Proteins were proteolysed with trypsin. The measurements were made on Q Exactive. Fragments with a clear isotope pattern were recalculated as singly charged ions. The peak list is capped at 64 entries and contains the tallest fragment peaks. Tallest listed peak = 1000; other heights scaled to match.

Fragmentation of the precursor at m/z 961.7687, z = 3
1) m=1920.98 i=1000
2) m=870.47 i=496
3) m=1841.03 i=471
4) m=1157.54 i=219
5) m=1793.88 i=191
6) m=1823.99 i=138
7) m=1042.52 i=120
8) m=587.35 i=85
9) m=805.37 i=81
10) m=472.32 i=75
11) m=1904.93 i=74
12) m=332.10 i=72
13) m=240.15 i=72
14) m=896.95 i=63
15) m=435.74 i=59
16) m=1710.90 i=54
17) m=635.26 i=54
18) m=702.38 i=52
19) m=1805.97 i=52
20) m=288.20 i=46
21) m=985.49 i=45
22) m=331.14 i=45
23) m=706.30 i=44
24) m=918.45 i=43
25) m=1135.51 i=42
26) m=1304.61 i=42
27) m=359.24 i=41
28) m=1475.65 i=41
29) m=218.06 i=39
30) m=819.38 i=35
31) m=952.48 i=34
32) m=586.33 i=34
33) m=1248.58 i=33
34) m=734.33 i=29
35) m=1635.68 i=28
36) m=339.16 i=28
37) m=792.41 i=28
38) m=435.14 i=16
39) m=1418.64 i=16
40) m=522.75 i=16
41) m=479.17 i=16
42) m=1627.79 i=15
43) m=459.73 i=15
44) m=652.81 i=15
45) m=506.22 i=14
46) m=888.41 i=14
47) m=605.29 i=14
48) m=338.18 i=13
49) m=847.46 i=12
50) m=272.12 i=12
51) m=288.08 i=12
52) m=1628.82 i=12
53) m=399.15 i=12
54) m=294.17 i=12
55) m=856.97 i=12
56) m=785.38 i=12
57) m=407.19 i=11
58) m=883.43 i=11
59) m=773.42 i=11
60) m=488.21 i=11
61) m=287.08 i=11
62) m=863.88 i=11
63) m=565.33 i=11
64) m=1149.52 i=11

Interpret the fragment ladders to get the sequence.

At charge 3+, a precursor m/z of 961.7687 gives a neutral mass of 2882.284 Da.

y-ion ladder, read starting at the C-terminus, from H2O plus a proton (19.018):
y2 288.20: +269.18 = a gap that could be L/I + R
y3 359.24: +71.04 = A
y4 472.32: +113.08 = L/I
y5 587.35: +115.03 = D
y6 702.38: +115.03 = D
y7 773.42: +71.04 = A
y8 870.47: +97.05 = P
y9 985.49: +115.02 = D
y10 1042.52: +57.03 = G
y11 1157.54: +115.02 = a gap consistent with D
y12 1304.61: +147.07 = F
y13 1418.64: +114.03 = N
y14 1475.65: +57.01 = G
y15 1635.68: +160.03 = C(+57.02)
Delta (MH+ - last y): 1247.61 = a gap of unknown composition

Beginning at a proton (1.007), read the b ions from the N-terminus:
b ion 605.29: +604.28 = a gap of unknown composition
b ion 734.33: +129.04 = E
b ion 805.37: +71.04 = A
b ion 918.45: +113.08 = L/I
b ion 1135.51: +217.06 = a gap that could be C(+57.02) + G
b ion 1248.58: +113.07 = L/I

Putting the steps together: (604.28 Da)EAL(217.06 Da)LC(cam)GNF(115.02 Da)GDPADDLA(269.18 Da). This is not a full sequence. Each L may be isoleucine.

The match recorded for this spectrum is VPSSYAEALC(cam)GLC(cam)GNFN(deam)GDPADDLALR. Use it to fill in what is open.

The gap of 604.28 is VPSSYA, calculated 604.286.
The gap of 217.06 is C(cam)G, calculated 217.052.
The gap of 115.02 is N(deam), calculated 115.027.
The gap of 269.18 is LR, calculated 269.185.
Calculated mass 2882.285 Da; observed 2882.284 Da.

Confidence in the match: high
Peak assignments: y2+ at 288.20; y3+ at 359.24; y4+ at 472.32; y5+ at 587.35; y6+ at 702.38; y7+ at 773.42; y8+ at 870.47; y8++ at 435.74; y9+ at 985.49; y10+ at 1042.52; y11+ at 1157.54; y12+ at 1304.61; y12++ at 652.81; y13+ at 1418.64; y14+ at 1475.65; y15+ at 1635.68; b6+ at 605.29; b7+ at 734.33; b8+ at 805.37; b9+ at 918.45; b11+ at 1135.51; b12+ at 1248.58; int PSS at 272.12; int N(deam)GD at 288.08; int LC(cam)G at 331.14; int C(cam)GN at 332.10; int DPAD at 399.15; int C(cam)GNF at 479.17; int PSSYA at 506.22; int PSSYAE at 635.26